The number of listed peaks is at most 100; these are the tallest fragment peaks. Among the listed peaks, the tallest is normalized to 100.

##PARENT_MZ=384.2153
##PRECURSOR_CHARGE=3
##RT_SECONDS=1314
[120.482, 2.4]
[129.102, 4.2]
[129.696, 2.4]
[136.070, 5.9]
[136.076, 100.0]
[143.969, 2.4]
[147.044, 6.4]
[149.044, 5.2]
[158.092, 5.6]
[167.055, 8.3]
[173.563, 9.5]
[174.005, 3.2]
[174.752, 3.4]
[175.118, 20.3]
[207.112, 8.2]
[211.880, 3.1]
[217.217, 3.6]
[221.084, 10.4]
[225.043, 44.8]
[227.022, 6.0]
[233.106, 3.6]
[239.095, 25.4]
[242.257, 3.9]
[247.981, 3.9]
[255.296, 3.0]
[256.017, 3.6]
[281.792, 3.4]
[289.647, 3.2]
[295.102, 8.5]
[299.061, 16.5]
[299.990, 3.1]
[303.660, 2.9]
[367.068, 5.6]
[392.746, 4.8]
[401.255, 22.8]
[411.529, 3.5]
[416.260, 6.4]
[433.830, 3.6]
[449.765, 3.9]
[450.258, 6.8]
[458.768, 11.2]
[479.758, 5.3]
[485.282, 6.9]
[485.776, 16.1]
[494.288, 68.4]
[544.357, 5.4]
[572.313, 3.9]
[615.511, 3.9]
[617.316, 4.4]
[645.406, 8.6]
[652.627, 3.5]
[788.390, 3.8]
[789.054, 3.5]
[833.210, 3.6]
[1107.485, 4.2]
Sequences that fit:
* YADRTKQIR (prob. 99%)
Modifications: none
Elemental formula: C49H83N17O15
Precursor error: -1.2 ppm
Backbone bonds with an ion: 7 of 8
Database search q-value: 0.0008
Protein: Kinesin-like protein KIF1C (KIF1C, O43896)
Residues: 341-349
Species: Homo sapiens
Order taken from the database: Q7-I8
Explained peaks:
| m/z | ion |
|---|---|
| 175.118 | y1 +R |
| 416.260 | y3 +QI |
| 544.357 | y4 +K |
| 645.406 | y5 +T |
| 401.255 | y6^2 +R |
| 458.768 | y7^2 +D |
| 494.288 | y8^2 +A |
| 158.092 | y1-NH3 |
| 392.746 | y6-NH3^2 |
| 449.765 | y7-H2O^2 |
| 450.258 | y7-NH3^2 |
| 485.282 | y8-H2O^2 |
| 485.776 | y8-NH3^2 |
| 479.758 | b8-H2O^2 |
| 207.112 | a2 |
| 136.076 | imm(Y) |

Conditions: Enzyme: trypsin. Mass spectrometer: Orbitrap Fusion.